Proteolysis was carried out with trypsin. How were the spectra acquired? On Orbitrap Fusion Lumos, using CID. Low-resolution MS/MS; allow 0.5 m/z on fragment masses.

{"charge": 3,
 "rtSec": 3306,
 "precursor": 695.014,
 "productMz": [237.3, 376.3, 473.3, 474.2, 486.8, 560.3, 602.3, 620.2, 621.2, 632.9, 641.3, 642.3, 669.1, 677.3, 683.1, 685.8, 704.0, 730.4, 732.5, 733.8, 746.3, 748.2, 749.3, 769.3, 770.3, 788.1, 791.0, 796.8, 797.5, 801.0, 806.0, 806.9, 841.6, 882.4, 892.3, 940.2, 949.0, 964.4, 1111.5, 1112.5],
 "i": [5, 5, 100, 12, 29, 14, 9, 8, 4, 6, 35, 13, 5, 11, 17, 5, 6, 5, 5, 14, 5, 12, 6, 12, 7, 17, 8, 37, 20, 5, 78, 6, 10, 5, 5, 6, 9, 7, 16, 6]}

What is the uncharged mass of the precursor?
It comes to 2082.020 Da, via (m/z − 1.00728) × 3.

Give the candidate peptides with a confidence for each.
GEGGTTNPHIFPEGSEPK[+229.1629] 0.99

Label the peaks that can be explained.
376.3 (y1) | 473.3 (y2) | 237.3 (y2++) | 602.3 (y3) | 746.3 (y5) | 486.8 (y7++) | 560.3 (y8++) | 733.8 (y11++) | 791.0 (y12++) | 841.6 (y13++) | 892.3 (y14++) | 949.0 (y16++) | 964.4 (b10) | 1111.5 (b11) | 806.0 (b16++) | 940.2 (y16-H2O++) | 732.5 (b15-H2O++) | 796.8 (b16-H2O++) | 474.2 (y2 M+1) | 1112.5 (b11 M+1)

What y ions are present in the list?
y1, y2, y3, y5, y7, y8, y11, y12, y13, y14 and y16.

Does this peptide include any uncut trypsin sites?
None.